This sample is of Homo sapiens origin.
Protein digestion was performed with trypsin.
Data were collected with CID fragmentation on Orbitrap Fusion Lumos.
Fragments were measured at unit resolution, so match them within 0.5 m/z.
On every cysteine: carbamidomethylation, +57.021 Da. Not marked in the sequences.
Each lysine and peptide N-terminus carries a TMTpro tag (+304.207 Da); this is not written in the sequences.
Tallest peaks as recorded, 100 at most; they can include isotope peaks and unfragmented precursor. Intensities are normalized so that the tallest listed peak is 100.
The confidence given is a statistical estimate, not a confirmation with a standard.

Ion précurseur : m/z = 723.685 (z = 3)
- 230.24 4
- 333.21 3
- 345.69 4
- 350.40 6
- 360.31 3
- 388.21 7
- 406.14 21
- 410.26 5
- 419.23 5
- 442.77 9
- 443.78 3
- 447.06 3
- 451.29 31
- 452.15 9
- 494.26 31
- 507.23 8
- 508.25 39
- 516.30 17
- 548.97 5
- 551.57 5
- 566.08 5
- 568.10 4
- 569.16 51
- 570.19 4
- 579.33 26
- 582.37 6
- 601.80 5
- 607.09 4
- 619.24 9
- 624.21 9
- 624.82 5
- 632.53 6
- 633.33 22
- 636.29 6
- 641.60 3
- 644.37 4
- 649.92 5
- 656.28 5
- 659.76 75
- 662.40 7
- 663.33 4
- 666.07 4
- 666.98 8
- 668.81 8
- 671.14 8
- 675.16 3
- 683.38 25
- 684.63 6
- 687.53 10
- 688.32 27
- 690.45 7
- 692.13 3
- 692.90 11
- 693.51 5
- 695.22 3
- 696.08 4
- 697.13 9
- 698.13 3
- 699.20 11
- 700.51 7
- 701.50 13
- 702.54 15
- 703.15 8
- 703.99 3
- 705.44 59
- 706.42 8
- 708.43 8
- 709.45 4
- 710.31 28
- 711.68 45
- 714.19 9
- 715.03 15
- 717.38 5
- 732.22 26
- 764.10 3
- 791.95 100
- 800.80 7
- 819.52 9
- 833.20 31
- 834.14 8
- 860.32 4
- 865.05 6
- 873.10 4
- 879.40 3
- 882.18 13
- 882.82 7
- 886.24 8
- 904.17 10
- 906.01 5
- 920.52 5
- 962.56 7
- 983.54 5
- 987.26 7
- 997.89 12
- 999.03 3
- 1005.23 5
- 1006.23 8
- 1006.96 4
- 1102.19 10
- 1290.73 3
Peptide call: LNSVTTEDTATYYCAR
Probability: 0.99
Molecular formula: C86[13C]7H146N22[15N]2O33S
Calculated mass: 2168.0380 Da
Explained intensity: 41%
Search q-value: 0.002
Explained peaks: 406.14 (y3), 569.16 (y4), 732.22 (y5), 833.20 (y6), 904.17 (y7), 1005.23 (y8), 619.24 (b3), 920.52 (b6), 633.33 (b9++), 668.81 (b10++), 882.18 (b13++), 997.89 (b15++), 714.19 (y5-H2O), 494.26 (y8-H2O++), 624.21 (b9-H2O++), 659.76 (b10-H2O++), 710.31 (b11-H2O++), 791.95 (b12-H2O++), 819.52 (y14++ or b5), 570.19 (y4 iso1), 834.14 (y6 iso1)